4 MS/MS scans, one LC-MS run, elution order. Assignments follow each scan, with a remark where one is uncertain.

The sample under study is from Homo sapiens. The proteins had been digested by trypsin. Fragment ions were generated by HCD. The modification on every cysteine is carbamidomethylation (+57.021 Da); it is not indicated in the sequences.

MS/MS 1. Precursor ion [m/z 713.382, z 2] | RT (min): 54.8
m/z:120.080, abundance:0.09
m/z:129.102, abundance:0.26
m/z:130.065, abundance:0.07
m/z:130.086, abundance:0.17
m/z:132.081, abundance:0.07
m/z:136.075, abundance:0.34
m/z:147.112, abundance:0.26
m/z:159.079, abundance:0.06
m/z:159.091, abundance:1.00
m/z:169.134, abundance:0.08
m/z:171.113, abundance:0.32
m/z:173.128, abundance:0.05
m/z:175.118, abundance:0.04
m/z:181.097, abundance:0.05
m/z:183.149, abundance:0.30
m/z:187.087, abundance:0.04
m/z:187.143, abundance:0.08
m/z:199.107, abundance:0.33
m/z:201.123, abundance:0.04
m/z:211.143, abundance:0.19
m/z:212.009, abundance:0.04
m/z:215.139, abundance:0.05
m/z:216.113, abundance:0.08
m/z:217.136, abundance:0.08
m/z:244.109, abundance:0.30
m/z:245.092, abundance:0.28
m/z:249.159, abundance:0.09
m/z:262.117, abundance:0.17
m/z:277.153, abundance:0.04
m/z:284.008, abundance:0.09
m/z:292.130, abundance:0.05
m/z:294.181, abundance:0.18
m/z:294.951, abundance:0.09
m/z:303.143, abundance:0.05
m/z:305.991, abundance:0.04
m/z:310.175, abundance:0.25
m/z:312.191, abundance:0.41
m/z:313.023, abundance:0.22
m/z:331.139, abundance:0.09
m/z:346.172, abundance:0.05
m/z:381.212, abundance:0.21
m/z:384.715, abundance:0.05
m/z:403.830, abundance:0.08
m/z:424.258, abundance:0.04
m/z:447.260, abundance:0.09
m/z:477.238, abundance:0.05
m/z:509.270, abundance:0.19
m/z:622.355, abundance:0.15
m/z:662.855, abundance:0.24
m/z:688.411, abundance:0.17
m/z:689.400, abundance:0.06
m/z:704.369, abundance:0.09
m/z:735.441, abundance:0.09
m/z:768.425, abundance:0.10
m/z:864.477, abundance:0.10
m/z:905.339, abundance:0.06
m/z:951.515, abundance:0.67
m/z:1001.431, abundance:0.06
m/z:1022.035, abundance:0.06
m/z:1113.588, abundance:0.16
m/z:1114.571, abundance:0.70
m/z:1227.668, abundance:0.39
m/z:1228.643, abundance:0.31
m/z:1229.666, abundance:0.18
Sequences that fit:
  TPLYSQ[Deamidated]LLQAYK, 99%
Peak identities:
m/z:120.080, abundance:0.09, assignment:n/a
m/z:129.102, abundance:0.26, assignment:y(1)-H2O
m/z:130.065, abundance:0.07, assignment:n/a
m/z:130.086, abundance:0.17, assignment:y(1)-NH3
m/z:132.081, abundance:0.07, assignment:n/a
m/z:136.075, abundance:0.34, assignment:immonium Y
m/z:147.112, abundance:0.26, assignment:y(1)
m/z:159.079, abundance:0.06, assignment:n/a
m/z:159.091, abundance:1.00, assignment:n/a
m/z:169.134, abundance:0.08, assignment:n/a
m/z:171.113, abundance:0.32, assignment:a(2)
m/z:173.128, abundance:0.05, assignment:n/a
m/z:175.118, abundance:0.04, assignment:n/a
m/z:181.097, abundance:0.05, assignment:b(2)-H2O
m/z:183.149, abundance:0.30, assignment:int(PL-CO)
m/z:187.087, abundance:0.04, assignment:n/a
m/z:187.143, abundance:0.08, assignment:n/a
m/z:199.107, abundance:0.33, assignment:b(2)
m/z:201.123, abundance:0.04, assignment:n/a
m/z:211.143, abundance:0.19, assignment:int(PL)
m/z:212.009, abundance:0.04, assignment:n/a
m/z:215.139, abundance:0.05, assignment:n/a
m/z:216.113, abundance:0.08, assignment:n/a
m/z:217.136, abundance:0.08, assignment:n/a
m/z:244.109, abundance:0.30, assignment:n/a
m/z:245.092, abundance:0.28, assignment:n/a
m/z:249.159, abundance:0.09, assignment:int(LY-CO)
m/z:262.117, abundance:0.17, assignment:n/a
m/z:277.153, abundance:0.04, assignment:int(LY)
m/z:284.008, abundance:0.09, assignment:n/a
m/z:292.130, abundance:0.05, assignment:n/a
m/z:294.181, abundance:0.18, assignment:b(3)-H2O
m/z:294.951, abundance:0.09, assignment:n/a
m/z:303.143, abundance:0.05, assignment:n/a
m/z:305.991, abundance:0.04, assignment:n/a
m/z:310.175, abundance:0.25, assignment:y(2)
m/z:312.191, abundance:0.41, assignment:b(3)
m/z:313.023, abundance:0.22, assignment:n/a
m/z:331.139, abundance:0.09, assignment:n/a
m/z:346.172, abundance:0.05, assignment:n/a
m/z:381.212, abundance:0.21, assignment:y(3)
m/z:384.715, abundance:0.05, assignment:n/a
m/z:403.830, abundance:0.08, assignment:n/a
m/z:424.258, abundance:0.04, assignment:n/a
m/z:447.260, abundance:0.09, assignment:n/a
m/z:477.238, abundance:0.05, assignment:n/a
m/z:509.270, abundance:0.19, assignment:y(4)
m/z:622.355, abundance:0.15, assignment:y(5)
m/z:662.855, abundance:0.24, assignment:y(11)²⁺
m/z:688.411, abundance:0.17, assignment:n/a
m/z:689.400, abundance:0.06, assignment:n/a
m/z:704.369, abundance:0.09, assignment:p-H2O²⁺
m/z:735.441, abundance:0.09, assignment:y(6)
m/z:768.425, abundance:0.10, assignment:n/a
m/z:864.477, abundance:0.10, assignment:y(7)
m/z:905.339, abundance:0.06, assignment:n/a
m/z:951.515, abundance:0.67, assignment:y(8)
m/z:1001.431, abundance:0.06, assignment:n/a
m/z:1022.035, abundance:0.06, assignment:n/a
m/z:1113.588, abundance:0.16, assignment:n/a
m/z:1114.571, abundance:0.70, assignment:y(9)
m/z:1227.668, abundance:0.39, assignment:y(10)
m/z:1228.643, abundance:0.31, assignment:n/a
m/z:1229.666, abundance:0.18, assignment:n/a

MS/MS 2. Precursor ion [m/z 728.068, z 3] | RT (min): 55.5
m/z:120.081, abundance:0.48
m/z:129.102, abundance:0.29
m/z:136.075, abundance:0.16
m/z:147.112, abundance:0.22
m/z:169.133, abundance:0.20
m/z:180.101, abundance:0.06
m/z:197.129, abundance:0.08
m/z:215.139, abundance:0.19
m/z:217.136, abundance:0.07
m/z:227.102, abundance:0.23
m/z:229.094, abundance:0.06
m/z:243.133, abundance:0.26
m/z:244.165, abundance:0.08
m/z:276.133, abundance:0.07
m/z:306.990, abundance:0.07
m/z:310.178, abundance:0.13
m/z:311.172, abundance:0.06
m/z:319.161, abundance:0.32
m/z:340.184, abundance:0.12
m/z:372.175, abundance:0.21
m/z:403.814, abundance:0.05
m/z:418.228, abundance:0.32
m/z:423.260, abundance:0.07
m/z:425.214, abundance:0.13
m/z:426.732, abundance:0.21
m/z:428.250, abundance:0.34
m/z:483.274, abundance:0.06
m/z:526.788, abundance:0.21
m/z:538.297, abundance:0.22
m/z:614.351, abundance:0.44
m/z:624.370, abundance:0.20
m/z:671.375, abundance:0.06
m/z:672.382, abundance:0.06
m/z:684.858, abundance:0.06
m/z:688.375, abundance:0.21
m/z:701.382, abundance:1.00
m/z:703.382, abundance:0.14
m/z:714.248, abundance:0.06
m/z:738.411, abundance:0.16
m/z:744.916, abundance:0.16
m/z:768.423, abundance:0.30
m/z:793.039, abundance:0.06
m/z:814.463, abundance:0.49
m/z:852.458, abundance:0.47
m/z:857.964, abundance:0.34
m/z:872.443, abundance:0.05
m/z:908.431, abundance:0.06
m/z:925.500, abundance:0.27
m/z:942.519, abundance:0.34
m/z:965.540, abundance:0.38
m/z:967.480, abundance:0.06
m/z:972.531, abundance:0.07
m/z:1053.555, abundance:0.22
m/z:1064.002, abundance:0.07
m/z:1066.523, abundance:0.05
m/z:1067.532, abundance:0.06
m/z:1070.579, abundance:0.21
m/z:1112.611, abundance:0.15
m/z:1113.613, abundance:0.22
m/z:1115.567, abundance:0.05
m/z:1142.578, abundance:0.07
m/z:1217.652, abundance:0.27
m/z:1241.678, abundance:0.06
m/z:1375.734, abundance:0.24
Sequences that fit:
  KEGLPVNNIFQQISPVVGDK, 99%
Peak identities:
m/z:120.081, abundance:0.48, assignment:immonium F
m/z:129.102, abundance:0.29, assignment:y(1)-H2O
m/z:136.075, abundance:0.16, assignment:n/a
m/z:147.112, abundance:0.22, assignment:y(1)
m/z:169.133, abundance:0.20, assignment:int(PV-CO)
m/z:180.101, abundance:0.06, assignment:n/a
m/z:197.129, abundance:0.08, assignment:int(PV)
m/z:215.139, abundance:0.19, assignment:n/a
m/z:217.136, abundance:0.07, assignment:n/a
m/z:227.102, abundance:0.23, assignment:n/a
m/z:229.094, abundance:0.06, assignment:int(NN)
m/z:243.133, abundance:0.26, assignment:n/a
m/z:244.165, abundance:0.08, assignment:n/a
m/z:276.133, abundance:0.07, assignment:int(FQ)
m/z:306.990, abundance:0.07, assignment:n/a
m/z:310.178, abundance:0.13, assignment:n/a
m/z:311.172, abundance:0.06, assignment:int(PVN)
m/z:319.161, abundance:0.32, assignment:y(3)
m/z:340.184, abundance:0.12, assignment:n/a
m/z:372.175, abundance:0.21, assignment:n/a
m/z:403.814, abundance:0.05, assignment:n/a
m/z:418.228, abundance:0.32, assignment:y(4)
m/z:423.260, abundance:0.07, assignment:n/a
m/z:425.214, abundance:0.13, assignment:int(PVNN)
m/z:426.732, abundance:0.21, assignment:b(8)²⁺
m/z:428.250, abundance:0.34, assignment:b(4)
m/z:483.274, abundance:0.06, assignment:b(9)²⁺
m/z:526.788, abundance:0.21, assignment:y(10)-H2O²⁺
m/z:538.297, abundance:0.22, assignment:int(PVNNI)
m/z:614.351, abundance:0.44, assignment:y(6)
m/z:624.370, abundance:0.20, assignment:b(6)
m/z:671.375, abundance:0.06, assignment:n/a
m/z:672.382, abundance:0.06, assignment:n/a
m/z:684.858, abundance:0.06, assignment:b(12)²⁺
m/z:688.375, abundance:0.21, assignment:n/a
m/z:701.382, abundance:1.00, assignment:y(7)
m/z:703.382, abundance:0.14, assignment:n/a
m/z:714.248, abundance:0.06, assignment:n/a
m/z:738.411, abundance:0.16, assignment:b(7)
m/z:744.916, abundance:0.16, assignment:n/a
m/z:768.423, abundance:0.30, assignment:n/a
m/z:793.039, abundance:0.06, assignment:n/a
m/z:814.463, abundance:0.49, assignment:y(8)
m/z:852.458, abundance:0.47, assignment:b(8)
m/z:857.964, abundance:0.34, assignment:n/a
m/z:872.443, abundance:0.05, assignment:n/a
m/z:908.431, abundance:0.06, assignment:n/a
m/z:925.500, abundance:0.27, assignment:y(9)-NH3
m/z:942.519, abundance:0.34, assignment:y(9)
m/z:965.540, abundance:0.38, assignment:b(9)
m/z:967.480, abundance:0.06, assignment:n/a
m/z:972.531, abundance:0.07, assignment:n/a
m/z:1053.555, abundance:0.22, assignment:y(10)-NH3
m/z:1064.002, abundance:0.07, assignment:n/a
m/z:1066.523, abundance:0.05, assignment:n/a
m/z:1067.532, abundance:0.06, assignment:n/a
m/z:1070.579, abundance:0.21, assignment:y(10)
m/z:1112.611, abundance:0.15, assignment:b(10)
m/z:1113.613, abundance:0.22, assignment:n/a
m/z:1115.567, abundance:0.05, assignment:n/a
m/z:1142.578, abundance:0.07, assignment:n/a
m/z:1217.652, abundance:0.27, assignment:y(11)
m/z:1241.678, abundance:0.06, assignment:n/a
m/z:1375.734, abundance:0.24, assignment:n/a

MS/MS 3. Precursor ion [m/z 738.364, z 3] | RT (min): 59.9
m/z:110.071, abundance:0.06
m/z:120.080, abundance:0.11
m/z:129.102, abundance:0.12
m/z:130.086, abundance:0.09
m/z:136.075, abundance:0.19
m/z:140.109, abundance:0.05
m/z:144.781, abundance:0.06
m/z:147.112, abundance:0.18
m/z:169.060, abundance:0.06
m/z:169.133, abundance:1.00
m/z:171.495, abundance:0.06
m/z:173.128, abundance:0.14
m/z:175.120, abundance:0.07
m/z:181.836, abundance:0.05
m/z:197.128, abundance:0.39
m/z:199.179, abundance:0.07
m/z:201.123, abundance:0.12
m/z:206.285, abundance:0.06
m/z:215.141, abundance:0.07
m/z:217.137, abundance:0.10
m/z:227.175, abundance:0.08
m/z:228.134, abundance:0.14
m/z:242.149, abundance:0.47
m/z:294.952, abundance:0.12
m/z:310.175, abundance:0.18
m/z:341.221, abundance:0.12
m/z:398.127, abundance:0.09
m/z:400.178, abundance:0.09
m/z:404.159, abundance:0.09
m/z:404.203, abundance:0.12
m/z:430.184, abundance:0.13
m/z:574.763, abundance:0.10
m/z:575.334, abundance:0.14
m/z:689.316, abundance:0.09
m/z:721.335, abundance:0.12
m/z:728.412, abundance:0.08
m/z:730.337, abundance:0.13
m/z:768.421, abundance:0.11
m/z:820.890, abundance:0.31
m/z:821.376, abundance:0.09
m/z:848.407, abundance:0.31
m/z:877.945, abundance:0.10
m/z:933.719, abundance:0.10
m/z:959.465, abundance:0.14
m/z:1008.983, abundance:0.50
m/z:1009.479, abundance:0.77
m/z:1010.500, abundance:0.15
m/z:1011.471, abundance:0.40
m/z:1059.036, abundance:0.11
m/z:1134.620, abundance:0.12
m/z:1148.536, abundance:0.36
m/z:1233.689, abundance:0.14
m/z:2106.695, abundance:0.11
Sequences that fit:
  PVTYLYNTLHYYEMHLR, 90%
Peak identities:
m/z:110.071, abundance:0.06, assignment:immonium H
m/z:120.080, abundance:0.11, assignment:n/a
m/z:129.102, abundance:0.12, assignment:n/a
m/z:130.086, abundance:0.09, assignment:n/a
m/z:136.075, abundance:0.19, assignment:immonium Y
m/z:140.109, abundance:0.05, assignment:n/a
m/z:144.781, abundance:0.06, assignment:n/a
m/z:147.112, abundance:0.18, assignment:n/a
m/z:169.060, abundance:0.06, assignment:n/a
m/z:169.133, abundance:1.00, assignment:a(2)
m/z:171.495, abundance:0.06, assignment:n/a
m/z:173.128, abundance:0.14, assignment:int(VT-CO)
m/z:175.120, abundance:0.07, assignment:y(1)
m/z:181.836, abundance:0.05, assignment:n/a
m/z:197.128, abundance:0.39, assignment:b(2)
m/z:199.179, abundance:0.07, assignment:n/a
m/z:201.123, abundance:0.12, assignment:int(VT)
m/z:206.285, abundance:0.06, assignment:n/a
m/z:215.141, abundance:0.07, assignment:n/a
m/z:217.137, abundance:0.10, assignment:n/a
m/z:227.175, abundance:0.08, assignment:n/a
m/z:228.134, abundance:0.14, assignment:n/a
m/z:242.149, abundance:0.47, assignment:n/a
m/z:294.952, abundance:0.12, assignment:n/a
m/z:310.175, abundance:0.18, assignment:n/a
m/z:341.221, abundance:0.12, assignment:n/a
m/z:398.127, abundance:0.09, assignment:n/a
m/z:400.178, abundance:0.09, assignment:n/a
m/z:404.159, abundance:0.09, assignment:n/a
m/z:404.203, abundance:0.12, assignment:n/a
m/z:430.184, abundance:0.13, assignment:n/a
m/z:574.763, abundance:0.10, assignment:y(8)²⁺
m/z:575.334, abundance:0.14, assignment:n/a
m/z:689.316, abundance:0.09, assignment:n/a
m/z:721.335, abundance:0.12, assignment:n/a
m/z:728.412, abundance:0.08, assignment:n/a
m/z:730.337, abundance:0.13, assignment:y(11)-NH3²⁺
m/z:768.421, abundance:0.11, assignment:n/a
m/z:820.890, abundance:0.31, assignment:b(13)-NH3²⁺
m/z:821.376, abundance:0.09, assignment:n/a
m/z:848.407, abundance:0.31, assignment:y(6)
m/z:877.945, abundance:0.10, assignment:n/a
m/z:933.719, abundance:0.10, assignment:n/a
m/z:959.465, abundance:0.14, assignment:n/a
m/z:1008.983, abundance:0.50, assignment:y(15)²⁺
m/z:1009.479, abundance:0.77, assignment:y(15)²⁺ isotope
m/z:1010.500, abundance:0.15, assignment:n/a
m/z:1011.471, abundance:0.40, assignment:y(7)
m/z:1059.036, abundance:0.11, assignment:n/a
m/z:1134.620, abundance:0.12, assignment:n/a
m/z:1148.536, abundance:0.36, assignment:y(8)
m/z:1233.689, abundance:0.14, assignment:n/a
m/z:2106.695, abundance:0.11, assignment:n/a

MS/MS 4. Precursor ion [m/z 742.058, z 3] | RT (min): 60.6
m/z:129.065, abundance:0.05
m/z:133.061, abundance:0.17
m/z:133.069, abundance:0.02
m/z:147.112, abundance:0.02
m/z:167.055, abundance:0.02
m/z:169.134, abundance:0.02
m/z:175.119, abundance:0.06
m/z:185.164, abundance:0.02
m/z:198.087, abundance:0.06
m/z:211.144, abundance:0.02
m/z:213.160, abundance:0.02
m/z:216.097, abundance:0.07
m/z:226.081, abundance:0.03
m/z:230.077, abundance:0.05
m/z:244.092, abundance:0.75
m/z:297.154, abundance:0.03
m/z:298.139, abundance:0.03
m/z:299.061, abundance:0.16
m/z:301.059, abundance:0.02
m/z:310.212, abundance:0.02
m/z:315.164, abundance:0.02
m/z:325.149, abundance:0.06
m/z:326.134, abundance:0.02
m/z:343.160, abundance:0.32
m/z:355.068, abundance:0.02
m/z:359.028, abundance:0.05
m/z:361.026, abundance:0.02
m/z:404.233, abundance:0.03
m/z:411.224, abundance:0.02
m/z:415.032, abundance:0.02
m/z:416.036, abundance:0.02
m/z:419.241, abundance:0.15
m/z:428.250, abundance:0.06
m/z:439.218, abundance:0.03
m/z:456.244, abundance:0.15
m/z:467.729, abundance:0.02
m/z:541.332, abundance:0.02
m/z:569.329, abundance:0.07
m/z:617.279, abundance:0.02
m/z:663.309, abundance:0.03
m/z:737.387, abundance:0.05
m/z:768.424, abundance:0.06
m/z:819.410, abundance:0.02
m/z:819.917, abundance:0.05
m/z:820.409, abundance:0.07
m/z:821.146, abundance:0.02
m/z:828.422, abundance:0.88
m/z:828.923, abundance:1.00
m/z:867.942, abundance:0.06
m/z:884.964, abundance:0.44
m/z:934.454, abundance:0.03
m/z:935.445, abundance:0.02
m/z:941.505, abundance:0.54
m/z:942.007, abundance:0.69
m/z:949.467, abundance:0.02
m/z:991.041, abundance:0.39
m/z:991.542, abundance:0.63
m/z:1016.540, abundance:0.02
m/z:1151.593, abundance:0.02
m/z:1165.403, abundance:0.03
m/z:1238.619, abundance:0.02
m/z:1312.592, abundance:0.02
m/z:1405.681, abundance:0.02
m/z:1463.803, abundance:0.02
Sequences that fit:
  NQ[Deamidated]VIIPLVLSPDRDEDLMR, 75%
  N[Deamidated]QVIIPLVLSPDRDEDLMR, 20%
The peaks do not settle the modification site.
Peak identities under the best match:
m/z:129.065, abundance:0.05, assignment:n/a
m/z:133.061, abundance:0.17, assignment:n/a
m/z:133.069, abundance:0.02, assignment:n/a
m/z:147.112, abundance:0.02, assignment:n/a
m/z:167.055, abundance:0.02, assignment:n/a
m/z:169.134, abundance:0.02, assignment:n/a
m/z:175.119, abundance:0.06, assignment:y(1)
m/z:185.164, abundance:0.02, assignment:int(VI-CO)
m/z:198.087, abundance:0.06, assignment:n/a
m/z:211.144, abundance:0.02, assignment:int(IP)
m/z:213.160, abundance:0.02, assignment:int(VI)
m/z:216.097, abundance:0.07, assignment:a(2)
m/z:226.081, abundance:0.03, assignment:b(2)-H2O
m/z:230.077, abundance:0.05, assignment:n/a
m/z:244.092, abundance:0.75, assignment:b(2)
m/z:297.154, abundance:0.03, assignment:n/a
m/z:298.139, abundance:0.03, assignment:n/a
m/z:299.061, abundance:0.16, assignment:n/a
m/z:301.059, abundance:0.02, assignment:n/a
m/z:310.212, abundance:0.02, assignment:int(PLV)
m/z:315.164, abundance:0.02, assignment:a(3)
m/z:325.149, abundance:0.06, assignment:b(3)-H2O
m/z:326.134, abundance:0.02, assignment:b(3)-NH3
m/z:343.160, abundance:0.32, assignment:b(3)
m/z:355.068, abundance:0.02, assignment:n/a
m/z:359.028, abundance:0.05, assignment:n/a
m/z:361.026, abundance:0.02, assignment:n/a
m/z:404.233, abundance:0.03, assignment:n/a
m/z:411.224, abundance:0.02, assignment:n/a
m/z:415.032, abundance:0.02, assignment:n/a
m/z:416.036, abundance:0.02, assignment:n/a
m/z:419.241, abundance:0.15, assignment:y(3)
m/z:428.250, abundance:0.06, assignment:a(4)
m/z:439.218, abundance:0.03, assignment:b(4)-NH3
m/z:456.244, abundance:0.15, assignment:b(4)
m/z:467.729, abundance:0.02, assignment:n/a
m/z:541.332, abundance:0.02, assignment:a(5)
m/z:569.329, abundance:0.07, assignment:b(5)
m/z:617.279, abundance:0.02, assignment:y(10)²⁺
m/z:663.309, abundance:0.03, assignment:y(5)
m/z:737.387, abundance:0.05, assignment:n/a
m/z:768.424, abundance:0.06, assignment:n/a
m/z:819.410, abundance:0.02, assignment:y(14)-H2O²⁺
m/z:819.917, abundance:0.05, assignment:y(14)-NH3²⁺
m/z:820.409, abundance:0.07, assignment:n/a
m/z:821.146, abundance:0.02, assignment:n/a
m/z:828.422, abundance:0.88, assignment:y(14)²⁺
m/z:828.923, abundance:1.00, assignment:y(14)²⁺ isotope
m/z:867.942, abundance:0.06, assignment:n/a
m/z:884.964, abundance:0.44, assignment:y(15)²⁺
m/z:934.454, abundance:0.03, assignment:n/a
m/z:935.445, abundance:0.02, assignment:n/a
m/z:941.505, abundance:0.54, assignment:y(16)²⁺
m/z:942.007, abundance:0.69, assignment:y(16)²⁺ isotope
m/z:949.467, abundance:0.02, assignment:n/a
m/z:991.041, abundance:0.39, assignment:y(17)²⁺
m/z:991.542, abundance:0.63, assignment:y(17)²⁺ isotope
m/z:1016.540, abundance:0.02, assignment:n/a
m/z:1151.593, abundance:0.02, assignment:n/a
m/z:1165.403, abundance:0.03, assignment:n/a
m/z:1238.619, abundance:0.02, assignment:n/a
m/z:1312.592, abundance:0.02, assignment:n/a
m/z:1405.681, abundance:0.02, assignment:n/a
m/z:1463.803, abundance:0.02, assignment:n/a